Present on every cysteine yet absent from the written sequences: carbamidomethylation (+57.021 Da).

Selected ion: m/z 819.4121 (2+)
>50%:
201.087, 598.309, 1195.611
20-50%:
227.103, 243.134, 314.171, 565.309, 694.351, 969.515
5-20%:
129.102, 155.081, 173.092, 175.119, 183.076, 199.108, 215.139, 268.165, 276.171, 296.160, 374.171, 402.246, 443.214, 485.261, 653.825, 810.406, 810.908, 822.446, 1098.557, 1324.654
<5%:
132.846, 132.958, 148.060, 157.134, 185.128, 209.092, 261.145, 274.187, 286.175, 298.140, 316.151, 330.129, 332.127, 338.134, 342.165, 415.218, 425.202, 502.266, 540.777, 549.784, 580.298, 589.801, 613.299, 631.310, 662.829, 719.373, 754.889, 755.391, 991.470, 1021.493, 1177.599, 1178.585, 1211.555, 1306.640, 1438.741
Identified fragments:
- 157.13: internal AL-CO
- 173.09: a2
- 175.12: y1
- 183.08: b2-H2O
- 185.13: internal AL
- 199.11: internal EP-CO
- 201.09: b2
- 209.09: internal EP-H2O
- 215.14: internal LE-CO
- 227.10: internal EP
- 243.13: internal LE
- 274.19: y2
- 276.17: internal FK
- 286.18: a3
- 296.16: b3-H2O
- 314.17: b3
- 374.17: internal PEF
- 402.25: y3
- 415.22: a4
- 425.20: b4-H2O
- 443.21: b4
- 485.26: y7^2
- 502.27: internal PEFK
- 540.78: y8-H2O^2
- 549.78: y8^2
- 565.31: y4
- 589.80: y9-NH3^2
- 598.31: y9^2
- 631.31: internal PEFKE
- 653.83: y10-H2O^2
- 662.83: y10^2
- 694.35: y5
- 719.37: y11^2
- 754.89: y12^2
- 755.39: y12^2+i
- 810.41: precursor-H2O^2
- 810.91: precursor-H2O^2+i
- 822.45: y6
- 969.52: y7
- 1098.56: y8
- 1177.60: y9-H2O
- 1178.59: y9-NH3
- 1195.61: y9
- 1306.64: y10-H2O
- 1324.65: y10
Putative peptide: EALEPEFKEYQVR (secure)
Modified residues: none
Formula: C74H112N18O24
Calculated mass: 1636.8097 Da
Explained intensity: 91%
Bonds covered: 12 of 12
Taxon: Aliivibrio salmonicida
Order not fixed by the main ion series: none

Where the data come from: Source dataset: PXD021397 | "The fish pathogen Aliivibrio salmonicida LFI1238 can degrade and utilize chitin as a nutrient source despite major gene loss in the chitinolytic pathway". The sample was taken from Aliivibrio salmonicida LFI1238. Recorded for this sample: strain: LFI1238; medium: minimal medium with 1% beta-chitin as sole carbon source; time: mid-exponential phase. The digestion used trypsin. Mass spectrometer Q Exactive, fragmentation HCD.